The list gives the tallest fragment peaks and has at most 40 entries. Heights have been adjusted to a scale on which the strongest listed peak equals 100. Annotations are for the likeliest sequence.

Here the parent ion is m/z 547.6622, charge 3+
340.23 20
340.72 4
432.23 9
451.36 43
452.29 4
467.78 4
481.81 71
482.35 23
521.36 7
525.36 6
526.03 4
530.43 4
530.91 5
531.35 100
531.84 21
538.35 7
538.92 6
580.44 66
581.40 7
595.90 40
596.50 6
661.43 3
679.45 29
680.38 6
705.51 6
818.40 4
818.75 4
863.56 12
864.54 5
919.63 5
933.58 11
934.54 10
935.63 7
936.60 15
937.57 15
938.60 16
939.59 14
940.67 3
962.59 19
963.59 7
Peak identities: 451.36 (y1 +K(tmtpro)), 580.44 (y2 +E), 679.45 (y3 +V), 340.23 (y3++), 863.56 (b6), 432.23 (b6++), 962.59 (b7 +V), 481.81 (b7++), 531.35 (b8++ +V), 595.90 (b9++ +E), 661.43 (y3-H2O), 933.58 (y6-NH3), 452.29 (y1 M+1), 581.40 (y2 M+1), 680.38 (y3 M+1), 864.54 (b6 M+1), 963.59 (b7 M+1)
Best match: (tmtpro)-TTIADGVVEK(tmtpro), high, 90%
Mass error: +0.4 ppm
Matched intensity: 70%
Bond coverage: 4 of 9
Neutral mass: 1639.965 Da

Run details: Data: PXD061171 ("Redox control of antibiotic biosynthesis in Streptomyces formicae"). Taxonomy: Streptomyces formicae. The peptides come from proteins digested with trypsin. The fragmentation method was CID, and the measurements were made on Orbitrap Eclipse. Expect fragment mass errors of up to 0.5 m/z.